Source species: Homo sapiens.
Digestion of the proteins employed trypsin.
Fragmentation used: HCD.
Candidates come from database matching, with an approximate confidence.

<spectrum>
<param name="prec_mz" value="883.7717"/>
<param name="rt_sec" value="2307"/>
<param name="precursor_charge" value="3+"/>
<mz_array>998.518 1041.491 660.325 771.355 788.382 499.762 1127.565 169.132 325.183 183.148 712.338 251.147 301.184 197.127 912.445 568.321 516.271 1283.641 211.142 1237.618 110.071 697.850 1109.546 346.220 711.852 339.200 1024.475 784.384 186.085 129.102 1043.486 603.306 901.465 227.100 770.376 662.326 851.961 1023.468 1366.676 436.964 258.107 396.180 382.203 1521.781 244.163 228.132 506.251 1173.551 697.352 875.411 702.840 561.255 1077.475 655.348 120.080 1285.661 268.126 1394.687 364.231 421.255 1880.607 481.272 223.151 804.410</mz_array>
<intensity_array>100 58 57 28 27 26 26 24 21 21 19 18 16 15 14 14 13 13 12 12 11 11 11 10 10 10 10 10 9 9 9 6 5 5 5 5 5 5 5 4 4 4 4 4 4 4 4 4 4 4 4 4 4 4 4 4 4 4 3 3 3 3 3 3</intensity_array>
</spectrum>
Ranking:
1. HLLGFSEQEPVQGVEPLQGSSQGPK isolated at M+1 | probable
Molecular formula: C116H182N32O39
Theoretical neutral mass: 2647.3242 Da
Cleavages seen: 20 of 24
From protein: Cyclic AMP-dependent transcription factor ATF-6 beta (ATF6B, Q99941)
Residues whose order the peaks leave open: H1-L2, P10-V11, S21-Q22, P24-K25
Explained peaks: [(110.07, "imm. H"), (120.08, "imm. F"), (129.10, "y1-H2O"), (169.13, "int PV-CO"), (183.15, "int PL-CO"), (186.09, "int QG"), (197.13, "int PV"), (211.14, "int PL"), (223.15, "a2"), (227.10, "int EP"), (228.13, "int VQ"), (244.16, "y2"), (251.15, "b2"), (258.11, "int EQ"), (301.18, "y3"), (325.18, "int PVQ"), (339.20, "int PLQ"), (346.22, "b3-H2O"), (364.23, "b3"), (382.20, "int PVQG"), (421.26, "b4"), (481.27, "int PVQGV"), (499.76, "y10++"), (516.27, "y5"), (561.26, "b10-NH3++"), (568.32, "b5"), (603.31, "y6"), (655.35, "b6"), (660.33, "y7"), (697.35, "y14-H2O++"), (697.85, "y14-NH3++"), (702.84, "b13-H2O++"), (711.85, "b13++"), (770.38, "y8-H2O"), (771.36, "y8-NH3"), (784.38, "b7"), (788.38, "y8"), (804.41, "y16++"), (901.47, "y9"), (912.45, "b8"), (998.52, "y10"), (1023.47, "b9-H2O"), (1024.48, "b9-NH3"), (1041.49, "b9"), (1109.55, "y11-H2O"), (1127.57, "y11"), (1237.62, "b11"), (1283.64, "y13"), (1394.69, "y14-NH3"), (1521.78, "b14")]